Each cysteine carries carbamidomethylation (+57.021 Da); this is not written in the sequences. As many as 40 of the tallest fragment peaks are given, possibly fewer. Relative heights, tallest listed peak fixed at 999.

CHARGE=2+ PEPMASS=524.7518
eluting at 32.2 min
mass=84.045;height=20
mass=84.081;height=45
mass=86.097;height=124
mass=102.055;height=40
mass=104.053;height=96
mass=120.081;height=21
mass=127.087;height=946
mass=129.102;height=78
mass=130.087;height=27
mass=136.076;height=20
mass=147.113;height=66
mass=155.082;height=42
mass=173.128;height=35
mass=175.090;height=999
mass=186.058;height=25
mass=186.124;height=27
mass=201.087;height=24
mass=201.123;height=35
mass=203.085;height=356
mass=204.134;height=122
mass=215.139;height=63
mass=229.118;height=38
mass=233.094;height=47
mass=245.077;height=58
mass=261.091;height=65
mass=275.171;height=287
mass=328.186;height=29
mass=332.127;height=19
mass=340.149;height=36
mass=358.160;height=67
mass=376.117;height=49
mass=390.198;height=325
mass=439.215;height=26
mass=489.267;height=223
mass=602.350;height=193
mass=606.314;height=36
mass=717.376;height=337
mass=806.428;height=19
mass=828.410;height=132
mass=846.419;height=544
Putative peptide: AMEDLVDAGK
ID confidence: high, 99%
Runners-up: none
Modifications: none
Elemental formula: C43H73N11O17S
Precursor mass error: -1.5 ppm
Explained intensity: 78%
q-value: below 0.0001
Source protein: NADP-dependent oxidoreductase domain-containing protein (SMACR_05610, A0A8S8ZPD0)
Protein's organism: Sordaria macrospora
Residues the ladder does not order: A1-M2
Interpreted peaks:
- y1, 147.11
- y2, 204.13
- y3, 275.17
- y4, 390.20
- y5, 489.27
- y6, 602.35
- y7, 717.38
- y8, 846.42
- b2, 203.09
- b3, 332.13
- y1-H2O, 129.10
- y1-NH3, 130.09
- y2-H2O, 186.12
- y8-H2O, 828.41
- a2, 175.09
- internal-DL-CO, 201.12
- internal-DL, 229.12
- internal-ME-CO, 233.09
- internal-ED, 245.08
- internal-ME, 261.09
- internal-DLV, 328.19
- internal-EDL-H2O, 340.15
- internal-EDL, 358.16
- internal-MED, 376.12
- immonium E-H2O, 84.05
- immonium K-NH3, 84.08
- immonium L/I, 86.10
- immonium E, 102.06
- immonium M, 104.05

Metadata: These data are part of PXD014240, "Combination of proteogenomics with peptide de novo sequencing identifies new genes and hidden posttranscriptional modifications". Organism(s): Sordaria macrospora. Protease for the digest: trypsin.